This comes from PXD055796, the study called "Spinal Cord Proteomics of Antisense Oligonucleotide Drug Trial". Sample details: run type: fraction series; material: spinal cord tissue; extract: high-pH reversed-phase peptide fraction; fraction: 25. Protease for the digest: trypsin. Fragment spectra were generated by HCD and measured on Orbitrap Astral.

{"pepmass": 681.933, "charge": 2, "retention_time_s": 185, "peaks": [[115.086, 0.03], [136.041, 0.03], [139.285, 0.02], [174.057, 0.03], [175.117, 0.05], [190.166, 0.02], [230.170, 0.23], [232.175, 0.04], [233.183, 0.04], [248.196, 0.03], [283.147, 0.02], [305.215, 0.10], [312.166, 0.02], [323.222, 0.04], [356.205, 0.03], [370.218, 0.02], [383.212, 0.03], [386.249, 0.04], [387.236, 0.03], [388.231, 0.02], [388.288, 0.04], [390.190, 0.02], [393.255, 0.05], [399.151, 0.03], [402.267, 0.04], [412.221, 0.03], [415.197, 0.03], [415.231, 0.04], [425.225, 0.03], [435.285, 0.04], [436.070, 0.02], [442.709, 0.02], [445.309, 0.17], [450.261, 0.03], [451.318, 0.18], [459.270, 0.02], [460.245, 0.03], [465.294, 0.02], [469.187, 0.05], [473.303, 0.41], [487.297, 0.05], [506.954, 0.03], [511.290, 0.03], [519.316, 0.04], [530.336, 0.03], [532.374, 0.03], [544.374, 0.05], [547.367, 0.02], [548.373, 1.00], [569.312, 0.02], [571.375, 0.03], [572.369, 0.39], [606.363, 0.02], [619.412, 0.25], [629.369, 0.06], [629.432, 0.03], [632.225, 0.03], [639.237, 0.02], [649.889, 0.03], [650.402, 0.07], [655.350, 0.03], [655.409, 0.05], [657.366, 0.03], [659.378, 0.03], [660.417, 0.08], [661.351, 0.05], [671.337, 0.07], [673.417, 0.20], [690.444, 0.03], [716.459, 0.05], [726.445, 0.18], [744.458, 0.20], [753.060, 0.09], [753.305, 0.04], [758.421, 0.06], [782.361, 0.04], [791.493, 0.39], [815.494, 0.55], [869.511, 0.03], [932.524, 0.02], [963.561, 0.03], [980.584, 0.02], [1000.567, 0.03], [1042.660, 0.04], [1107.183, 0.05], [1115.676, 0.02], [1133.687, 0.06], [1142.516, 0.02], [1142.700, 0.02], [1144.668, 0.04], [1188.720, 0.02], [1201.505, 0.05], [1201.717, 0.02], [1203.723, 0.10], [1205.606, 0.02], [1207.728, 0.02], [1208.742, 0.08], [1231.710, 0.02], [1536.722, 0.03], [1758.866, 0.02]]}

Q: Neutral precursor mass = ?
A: 1361.851 Da; that is (m/z − 1.00728) times 2.

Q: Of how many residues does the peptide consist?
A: Residue count: 8.

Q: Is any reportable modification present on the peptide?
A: Yep: a TMTpro tag on the N-terminus and a TMTpro tag on K8.

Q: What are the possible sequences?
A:
* [TMTpro]-PAVTAAPK[TMTpro] (0.99)

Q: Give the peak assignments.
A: intact tag = 305.215 | b1 = 402.267 | a2 = 445.309 | y1 = 451.318 | b2 = 473.303 | a3 = 544.374 | y2 = 548.373 | b3 = 572.369 | y3 = 619.412 | b4-H2O = 655.409 | b4 = 673.417 | y4 = 690.444 | a5 = 716.459 | b5-H2O = 726.445 | b5 = 744.458 | y5 = 791.493 | b6 = 815.494

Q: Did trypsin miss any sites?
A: Missed cleavages: none.

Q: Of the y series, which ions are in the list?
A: y1, y2, y3, y4 and y5.

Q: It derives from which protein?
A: Alpha-crystallin B chain (CRYAB, P02511), residues 167 to 174.

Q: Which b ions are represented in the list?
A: b1, b2, b3, b4, b5 and b6.